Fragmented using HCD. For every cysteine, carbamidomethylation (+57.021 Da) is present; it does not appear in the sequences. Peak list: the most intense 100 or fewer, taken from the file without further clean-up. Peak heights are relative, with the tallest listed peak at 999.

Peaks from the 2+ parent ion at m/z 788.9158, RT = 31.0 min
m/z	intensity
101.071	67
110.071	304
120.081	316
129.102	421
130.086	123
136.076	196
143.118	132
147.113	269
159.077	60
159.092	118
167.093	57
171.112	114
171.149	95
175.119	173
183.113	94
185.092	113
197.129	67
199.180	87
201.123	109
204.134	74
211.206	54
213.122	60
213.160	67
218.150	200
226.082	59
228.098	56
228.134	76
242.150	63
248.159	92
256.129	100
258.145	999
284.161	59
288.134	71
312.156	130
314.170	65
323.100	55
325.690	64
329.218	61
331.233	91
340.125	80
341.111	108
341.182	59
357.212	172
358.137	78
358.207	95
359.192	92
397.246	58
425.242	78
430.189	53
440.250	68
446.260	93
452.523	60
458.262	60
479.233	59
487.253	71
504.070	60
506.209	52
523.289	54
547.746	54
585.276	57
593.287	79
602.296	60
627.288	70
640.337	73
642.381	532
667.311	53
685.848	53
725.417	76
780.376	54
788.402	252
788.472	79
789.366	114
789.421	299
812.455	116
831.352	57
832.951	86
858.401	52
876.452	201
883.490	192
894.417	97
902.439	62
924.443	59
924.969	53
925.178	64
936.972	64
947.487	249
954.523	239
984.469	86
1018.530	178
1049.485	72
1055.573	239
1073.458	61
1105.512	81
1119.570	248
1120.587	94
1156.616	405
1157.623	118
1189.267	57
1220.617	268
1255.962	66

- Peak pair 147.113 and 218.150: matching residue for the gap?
  The spacing comes out at 71.037. That corresponds to alanine (A), residue mass 71.037.

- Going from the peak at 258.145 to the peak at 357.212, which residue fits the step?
  The interval measures 99.067 and matches valine (V), residue mass 99.068.

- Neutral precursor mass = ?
  Computed: 1575.817 Da. Method: (m/z − 1.00728) × 2.

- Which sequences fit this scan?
  SGLVTTAASM(+15.99)PVDIAK (prob. 99%)

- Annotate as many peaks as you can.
  * 129.10 = y1-H2O
* 130.09 = y1-NH3
* 147.11 = y1
* 201.12 = y2-NH3
* 218.15 = y2
* 258.15 = b3
* 312.16 = int. PVD
* 329.22 = a4
* 331.23 = y3
* 357.21 = b4
* 425.24 = int. PVDI
* 440.25 = b5-H2O
* 446.26 = y4
* 458.26 = b5
* 602.30 = y12-NH3²⁺
* 642.38 = y6
* 725.42 = y7-CH4SO
* 812.46 = y8-CH4SO
* 876.45 = y8
* 883.49 = y9-CH4SO
* 947.49 = y9
* 954.52 = y10-CH4SO
* 1018.53 = y10
* 1055.57 = y11-CH4SO
* 1119.57 = y11
* 1156.62 = y12-CH4SO
* 1157.62 = y12-CH4SO+i
* 1220.62 = y12